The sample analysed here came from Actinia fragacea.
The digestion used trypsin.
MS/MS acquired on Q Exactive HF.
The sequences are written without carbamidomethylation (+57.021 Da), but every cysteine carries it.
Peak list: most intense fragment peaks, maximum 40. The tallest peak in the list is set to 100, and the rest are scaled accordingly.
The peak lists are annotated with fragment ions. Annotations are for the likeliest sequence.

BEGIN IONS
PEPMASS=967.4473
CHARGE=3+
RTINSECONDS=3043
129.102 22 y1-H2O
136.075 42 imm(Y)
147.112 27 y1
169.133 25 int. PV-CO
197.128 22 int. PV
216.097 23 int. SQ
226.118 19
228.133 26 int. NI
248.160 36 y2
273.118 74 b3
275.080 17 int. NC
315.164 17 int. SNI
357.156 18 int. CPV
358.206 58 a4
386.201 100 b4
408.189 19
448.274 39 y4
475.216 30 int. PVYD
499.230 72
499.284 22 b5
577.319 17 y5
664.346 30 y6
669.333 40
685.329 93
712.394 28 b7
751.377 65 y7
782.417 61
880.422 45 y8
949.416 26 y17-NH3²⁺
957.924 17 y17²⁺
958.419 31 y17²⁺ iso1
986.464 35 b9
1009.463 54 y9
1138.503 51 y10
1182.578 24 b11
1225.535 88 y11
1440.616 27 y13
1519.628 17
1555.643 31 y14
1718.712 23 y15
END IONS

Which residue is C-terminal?
Residue: lysine (K).

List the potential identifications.
ASNIINVNCPVYDSQSEEESSESLTK
ID confidence: 0.99
Other possibilities: n/a